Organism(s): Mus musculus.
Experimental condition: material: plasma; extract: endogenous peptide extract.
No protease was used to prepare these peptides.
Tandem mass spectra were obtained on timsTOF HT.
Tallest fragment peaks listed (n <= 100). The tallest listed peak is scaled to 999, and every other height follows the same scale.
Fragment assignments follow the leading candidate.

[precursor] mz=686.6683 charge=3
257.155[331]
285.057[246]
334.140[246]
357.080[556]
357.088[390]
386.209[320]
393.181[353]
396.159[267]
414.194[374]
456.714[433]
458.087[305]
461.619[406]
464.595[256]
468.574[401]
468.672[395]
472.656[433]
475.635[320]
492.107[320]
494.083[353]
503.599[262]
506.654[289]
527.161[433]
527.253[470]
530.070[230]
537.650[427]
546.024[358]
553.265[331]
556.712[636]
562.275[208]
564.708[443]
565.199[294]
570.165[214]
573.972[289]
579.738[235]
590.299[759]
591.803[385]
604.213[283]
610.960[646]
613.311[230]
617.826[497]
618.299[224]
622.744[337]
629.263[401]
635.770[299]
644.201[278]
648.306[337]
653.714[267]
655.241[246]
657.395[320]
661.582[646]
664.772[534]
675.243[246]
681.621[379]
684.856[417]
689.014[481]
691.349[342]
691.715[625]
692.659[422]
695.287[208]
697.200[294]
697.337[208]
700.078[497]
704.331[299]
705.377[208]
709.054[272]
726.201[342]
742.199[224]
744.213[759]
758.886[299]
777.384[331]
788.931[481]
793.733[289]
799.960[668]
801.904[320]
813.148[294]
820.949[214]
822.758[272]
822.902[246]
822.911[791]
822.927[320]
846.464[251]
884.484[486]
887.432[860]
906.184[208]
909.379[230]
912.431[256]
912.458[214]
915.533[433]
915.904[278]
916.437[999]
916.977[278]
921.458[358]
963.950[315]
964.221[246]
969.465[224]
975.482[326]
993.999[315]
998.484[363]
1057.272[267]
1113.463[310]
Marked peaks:
b5 414.194
y8^2 456.714
y5 613.311
y13^2 684.856
y15^2 822.911
y16^2 887.432
y8 912.431
b18^2 916.437
y19^2 993.999
Ranking:
  AGVGEFEAGISKNGQTREHA | 0.90
Mods: none
Chemical formula: C86H136N28O31
Monoisotopic mass: 2056.9926 Da
Share of listed intensity explained: 13%
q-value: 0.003
Precursor neutral mass: 2056.983 Da